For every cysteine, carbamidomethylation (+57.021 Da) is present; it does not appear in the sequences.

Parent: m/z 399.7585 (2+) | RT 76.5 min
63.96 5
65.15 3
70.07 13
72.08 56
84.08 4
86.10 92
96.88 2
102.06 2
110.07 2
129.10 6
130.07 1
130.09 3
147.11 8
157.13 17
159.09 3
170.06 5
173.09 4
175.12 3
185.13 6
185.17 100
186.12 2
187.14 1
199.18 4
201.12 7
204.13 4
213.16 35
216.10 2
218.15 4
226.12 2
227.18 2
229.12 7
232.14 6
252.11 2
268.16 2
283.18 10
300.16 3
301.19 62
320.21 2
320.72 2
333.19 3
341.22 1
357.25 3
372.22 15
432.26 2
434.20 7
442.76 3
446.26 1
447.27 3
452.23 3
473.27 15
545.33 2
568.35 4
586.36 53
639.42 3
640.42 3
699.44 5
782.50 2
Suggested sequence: VILTAPGK
Assignment confidence: very strong, 98%
Formula: C37H67N9O10
Monoisotopic mass: 797.5011 Da
Intensity explained: 81%
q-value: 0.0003
Order taken from the database: none
Peak annotations: 70.07 is imm(P), 72.08 is imm(V), 84.08 is imm(K-NH3), 86.10 is imm(L/I), 129.10 is y1-H2O, 130.09 is y1-NH3, 147.11 is y1, 173.09 is int. TA, 185.17 is a2, 186.12 is y2-H2O, 199.18 is int. IL-CO, 204.13 is y2, 213.16 is b2, 226.12 is int. APG, 227.18 is int. IL, 283.18 is y3-H2O, 301.19 is y3, 341.22 is y7-H2O^2+, 372.22 is y4, 473.27 is y5, 568.35 is y6-H2O, 586.36 is y6, 699.44 is y7

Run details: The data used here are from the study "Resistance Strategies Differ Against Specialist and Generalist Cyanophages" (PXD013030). Sample details: organism: Synechococcus; treatment: cyanophage infection. Proteins were proteolysed with trypsin. Note that the data were acquired on Q Exactive with HCD fragmentation.